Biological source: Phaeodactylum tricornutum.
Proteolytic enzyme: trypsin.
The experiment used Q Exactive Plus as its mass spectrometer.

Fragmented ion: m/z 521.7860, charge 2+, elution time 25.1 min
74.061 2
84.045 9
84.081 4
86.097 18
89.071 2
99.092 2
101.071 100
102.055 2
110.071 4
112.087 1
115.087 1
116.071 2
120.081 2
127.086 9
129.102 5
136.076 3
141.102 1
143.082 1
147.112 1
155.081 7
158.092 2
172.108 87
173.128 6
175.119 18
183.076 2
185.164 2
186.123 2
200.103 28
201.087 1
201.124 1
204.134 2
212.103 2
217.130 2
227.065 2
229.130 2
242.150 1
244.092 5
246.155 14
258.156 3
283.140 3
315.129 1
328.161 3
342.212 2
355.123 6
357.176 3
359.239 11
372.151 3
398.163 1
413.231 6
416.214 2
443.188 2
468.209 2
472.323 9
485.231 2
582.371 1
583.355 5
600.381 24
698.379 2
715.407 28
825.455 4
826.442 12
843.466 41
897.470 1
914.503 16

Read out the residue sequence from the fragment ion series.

The 2+ precursor ion, m/z 521.7860, has neutral mass 1041.557 Da.

Start at 19.018 (water plus a proton) and follow the y series from the C-terminus:
y1 175.119: +156.101 = R
y2 246.155: +71.036 = A
y3 359.239: +113.084 = L/I
y4 472.323: +113.084 = L/I
y5 600.381: +128.058 = Q
y6 715.407: +115.026 = D
y7 843.466: +128.059 = Q
y8 914.503: +71.037 = A
Intact peptide (MH+) less the final y ion: 128.06 = A with the terminal +57.02

b ladder, starting at 1.007 for a proton, read from the N-terminus:
b2 200.103: +199.096 = a gap (could be A + Q, in either order)
b3 328.161: +128.058 = Q
b4 443.188: +115.027 = D

For the matched peptide, [+57.0215]-AAQDQLLAR, the calculated mass is 1041.557 Da. The steps do not tell L from I, so the letters chosen there are not shown by the ladders.

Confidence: 85%
Ions assigned: y1 at 175.119 | y2 at 246.155 | y3 at 359.239 | y4 at 472.323 | y5 at 600.381 | y6 at 715.407 | y7 at 843.466 | y8 at 914.503 | b2 at 200.103 | b3 at 328.161 | b4 at 443.188 | y1-NH3 at 158.092 | y2-NH3 at 229.130 | y3-NH3 at 342.212 | y5-NH3 at 583.355 | y6-NH3 at 698.379 | y7-H2O at 825.455 | y7-NH3 at 826.442 | y7-H2O(2+) at 413.231 | y8-NH3 at 897.470 | a1 at 101.071 | a2 at 172.108 | int. QL at 242.150 | int. QD at 244.092 | int. AQD at 315.129 | int. DQL at 357.176 | int. QDQ at 372.151 | int. QDQL at 485.231 | imm. Q-NH3 at 84.045 | imm. L/I at 86.097 | imm. R-NH3 at 112.087